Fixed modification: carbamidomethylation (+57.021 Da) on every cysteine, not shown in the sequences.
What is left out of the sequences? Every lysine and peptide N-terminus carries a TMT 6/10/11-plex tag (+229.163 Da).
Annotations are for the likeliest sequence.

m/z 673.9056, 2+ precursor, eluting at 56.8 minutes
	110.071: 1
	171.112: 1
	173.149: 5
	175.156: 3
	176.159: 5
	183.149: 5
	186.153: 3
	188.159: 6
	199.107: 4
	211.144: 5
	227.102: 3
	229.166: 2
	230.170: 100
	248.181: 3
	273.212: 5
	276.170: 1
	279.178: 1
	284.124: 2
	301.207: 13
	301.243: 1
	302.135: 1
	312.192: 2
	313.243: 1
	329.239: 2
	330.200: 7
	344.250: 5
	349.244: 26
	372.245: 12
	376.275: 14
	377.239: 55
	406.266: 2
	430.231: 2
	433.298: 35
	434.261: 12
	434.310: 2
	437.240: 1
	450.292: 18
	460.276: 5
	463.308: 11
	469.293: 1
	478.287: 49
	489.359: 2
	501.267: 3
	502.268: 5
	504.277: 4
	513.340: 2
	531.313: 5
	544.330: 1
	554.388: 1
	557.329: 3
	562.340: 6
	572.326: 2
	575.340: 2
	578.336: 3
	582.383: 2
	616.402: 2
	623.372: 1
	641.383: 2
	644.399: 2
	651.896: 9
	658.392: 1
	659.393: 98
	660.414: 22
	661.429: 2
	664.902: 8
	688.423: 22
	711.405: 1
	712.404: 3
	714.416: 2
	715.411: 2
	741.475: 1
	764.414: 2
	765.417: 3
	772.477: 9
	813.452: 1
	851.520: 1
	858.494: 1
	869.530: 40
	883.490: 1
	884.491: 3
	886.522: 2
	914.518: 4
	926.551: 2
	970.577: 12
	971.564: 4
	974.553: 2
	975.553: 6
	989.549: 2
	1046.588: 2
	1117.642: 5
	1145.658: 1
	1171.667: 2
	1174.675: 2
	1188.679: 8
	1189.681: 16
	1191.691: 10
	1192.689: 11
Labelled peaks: 171.112: int. TP-CO, 183.149: int. PL-CO, 199.107: int. TP, 211.144: int. PL, 227.102: int. PE, 230.170: whole tag, 284.124: int. PEG, 312.192: int. TPL, 330.200: y4²⁺, 349.244: a1, 376.275: y1, 377.239: b1, 433.298: y2, 437.240: int. PLPE, 450.292: a2, 460.276: b2-H2O, 478.287: b2, 544.330: y3-H2O, 557.329: b3-H2O, 562.340: y3, 575.340: b3, 641.383: y4-H2O, 659.393: y4, 664.902: parent-H2O²⁺, 688.423: b4, 772.477: y5, 851.520: y6-H2O, 869.530: y6, 886.522: a6, 914.518: b6, 970.577: y7
Candidate: FTPLPEGK
Chance of being right: 99%
Mods: only the fixed ones; Chemical formula: C58[13C]8H105N11[15N]2O16; Explained intensity: 67%; Backbone bonds with an ion: 7 of 7; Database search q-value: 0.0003; Observed mass: 1345.797 Da; Residues whose order the peaks leave open: none

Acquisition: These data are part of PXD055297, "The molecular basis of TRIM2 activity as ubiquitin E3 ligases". Organisms in this study: Homo sapiens and Mus musculus. Experimental condition: method: TMT isobaric labelling, high pH reversed-phase fractionation, nanoLC-MS/MS DDA; fraction: fraction 3. Digestion of the proteins employed trypsin. The fragmentation method was HCD.